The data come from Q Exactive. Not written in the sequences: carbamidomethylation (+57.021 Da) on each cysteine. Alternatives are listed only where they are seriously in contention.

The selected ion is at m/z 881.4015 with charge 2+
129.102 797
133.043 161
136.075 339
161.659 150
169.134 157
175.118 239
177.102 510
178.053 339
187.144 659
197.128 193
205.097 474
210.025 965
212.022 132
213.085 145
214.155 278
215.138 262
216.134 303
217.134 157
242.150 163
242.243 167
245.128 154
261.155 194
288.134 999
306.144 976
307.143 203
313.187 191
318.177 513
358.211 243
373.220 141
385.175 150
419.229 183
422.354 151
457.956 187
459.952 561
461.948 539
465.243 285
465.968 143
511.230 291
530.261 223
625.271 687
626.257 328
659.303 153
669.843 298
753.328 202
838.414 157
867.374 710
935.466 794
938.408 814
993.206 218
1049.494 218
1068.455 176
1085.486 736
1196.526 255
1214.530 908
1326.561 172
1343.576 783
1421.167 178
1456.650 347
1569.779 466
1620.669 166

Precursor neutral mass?
1760.788 Da. Working: subtract the proton mass 1.00728 from the m/z, then multiply by 2.

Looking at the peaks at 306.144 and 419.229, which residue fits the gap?
The match is leucine or isoleucine (L/I): gap 113.085, residue mass 113.084.

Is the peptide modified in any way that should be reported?
No reportable modification.

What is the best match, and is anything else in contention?
1. GFTLEEFANQCFGNK | 99%

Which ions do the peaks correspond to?
y(2): 261.155
y(3): 318.177
y(4): 465.243
y(5): 625.271
y(6): 753.328
y(7): 867.374
y(8): 938.408
y(9): 1085.486
y(10): 1214.530
y(11): 1343.576
y(12): 1456.650
b(2): 205.097
b(3): 306.144
b(4): 419.229
y(1)-H2O: 129.102
y(9)-NH3: 1068.455
y(10)-H2O: 1196.526
y(11)-NH3: 1326.561
b(3)-H2O: 288.134
b(5)-H2O: 530.261
b(6)-H2O: 659.303
a(2): 177.102
int(TL-CO): 187.144
int(TL-H2O): 197.128
int(TL): 215.138
Imm-C(cam): 133.043
b(3) isotope: 307.143